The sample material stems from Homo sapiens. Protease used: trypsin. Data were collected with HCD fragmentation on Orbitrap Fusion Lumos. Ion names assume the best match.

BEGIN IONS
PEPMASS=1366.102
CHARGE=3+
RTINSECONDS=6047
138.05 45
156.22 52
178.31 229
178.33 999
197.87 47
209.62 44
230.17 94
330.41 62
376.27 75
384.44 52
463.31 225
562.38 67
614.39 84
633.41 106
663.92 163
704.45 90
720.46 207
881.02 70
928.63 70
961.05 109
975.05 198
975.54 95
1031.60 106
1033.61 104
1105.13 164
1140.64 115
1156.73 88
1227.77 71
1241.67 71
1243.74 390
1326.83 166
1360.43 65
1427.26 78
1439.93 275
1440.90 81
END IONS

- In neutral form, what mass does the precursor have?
  4095.284 Da, which is the difference m/z − 1.00728 multiplied by 3.

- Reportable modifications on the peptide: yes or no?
  Yes, list a TMT 6/10/11-plex tag on the N-terminus, a TMT 6/10/11-plex tag on K3, carbamidomethylation on C13 and a TMT 6/10/11-plex tag on K32.

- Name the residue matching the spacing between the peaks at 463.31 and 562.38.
  The distance between the peaks is 99.07, which fits the residue mass of valine (V), 99.07.

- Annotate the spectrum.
  - y1, 376.27
- y2, 463.31
- y3, 562.38
- y4, 633.41
- y5, 704.45
- y8, 1033.61
- y10, 1243.74
- b4, 928.63
- b6, 1156.73
- b7, 1227.77
- b7^2, 614.39
- b8, 1326.83
- b8^2, 663.92
- b9, 1439.93
- b9^2, 720.46
- b13^2, 975.05
- b14^2, 1031.60
- b15^2, 1105.13
- b16^2, 1140.64
- prec-NH3^3, 1360.43
- intact tag, 230.17

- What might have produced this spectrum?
  (tmt)-VLK(tmt)EVEAVIPDHC(cam)IFASNTSALPISEIAAVSK(tmt) (99%)

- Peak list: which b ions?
  b4, b6, b7, b8, b9, b13, b14, b15 and b16.